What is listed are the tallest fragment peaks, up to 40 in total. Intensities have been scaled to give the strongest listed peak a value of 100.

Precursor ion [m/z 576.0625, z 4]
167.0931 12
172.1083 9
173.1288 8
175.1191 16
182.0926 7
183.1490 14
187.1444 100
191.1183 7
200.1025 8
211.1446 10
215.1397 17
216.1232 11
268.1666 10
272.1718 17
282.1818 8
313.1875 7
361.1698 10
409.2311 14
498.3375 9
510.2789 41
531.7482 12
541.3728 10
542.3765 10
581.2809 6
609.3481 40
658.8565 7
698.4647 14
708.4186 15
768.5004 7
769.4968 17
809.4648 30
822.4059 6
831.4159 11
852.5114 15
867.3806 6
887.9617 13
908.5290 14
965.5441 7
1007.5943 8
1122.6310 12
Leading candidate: TLQALLESEH(cam)DVVTVVTHPR, 80%
Measured neutral mass: 2300.221 Da
Matched peaks: 172.1083 [int(QA-CO)]; 175.1191 [y(1)]; 187.1444 [a(2)]; 200.1025 [int(QA)]; 215.1397 [b(2)]; 272.1718 [y(2)]; 313.1875 [int(LQA)]; 409.2311 [y(3)]; 510.2789 [y(4)]; 609.3481 [y(5)]; 658.8565 [y(11) 2+]; 708.4186 [y(6)]; 809.4648 [y(7)]; 822.4059 [y(14)-H2O 2+]; 831.4159 [y(14) 2+]; 887.9617 [y(15) 2+]; 908.5290 [y(8)]; 1007.5943 [y(9)]; 1122.6310 [y(10)]

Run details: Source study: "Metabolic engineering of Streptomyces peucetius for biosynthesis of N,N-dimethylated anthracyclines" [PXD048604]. The analysed material came from Streptomyces peucetius subsp. caesius. Peptides were produced with trypsin as the protease. Which instrument and fragmentation? Q Exactive HF and HCD.